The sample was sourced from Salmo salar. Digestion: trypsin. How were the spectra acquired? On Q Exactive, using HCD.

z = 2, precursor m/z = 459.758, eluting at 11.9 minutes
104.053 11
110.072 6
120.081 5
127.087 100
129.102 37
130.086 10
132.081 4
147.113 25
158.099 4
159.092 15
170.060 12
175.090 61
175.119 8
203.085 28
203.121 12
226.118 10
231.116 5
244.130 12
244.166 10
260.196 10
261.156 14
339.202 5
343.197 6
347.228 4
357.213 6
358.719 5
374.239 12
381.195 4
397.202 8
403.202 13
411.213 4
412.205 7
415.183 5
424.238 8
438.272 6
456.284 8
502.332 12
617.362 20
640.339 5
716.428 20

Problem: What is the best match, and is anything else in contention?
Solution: AMVDKLNK - confident

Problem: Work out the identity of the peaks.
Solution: {"147.113": "y1", "261.156": "y2", "374.239": "y3", "502.332": "y4", "617.362": "y5", "716.428": "y6", "358.719": "y6++", "424.238": "y7++", "203.085": "b2", "129.102": "y1-H2O", "130.086": "y1-NH3", "244.130": "y2-NH3", "357.213": "y3-NH3", "175.090": "a2", "203.121": "internal-MV-CO", "231.116": "internal-MV", "343.197": "internal-VDK", "456.284": "internal-VDKL", "104.053": "immonium M"}

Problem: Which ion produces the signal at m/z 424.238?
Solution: It is y7++ at m/z 424.238: the last 7 residues (MVDKLNK), charge 2+.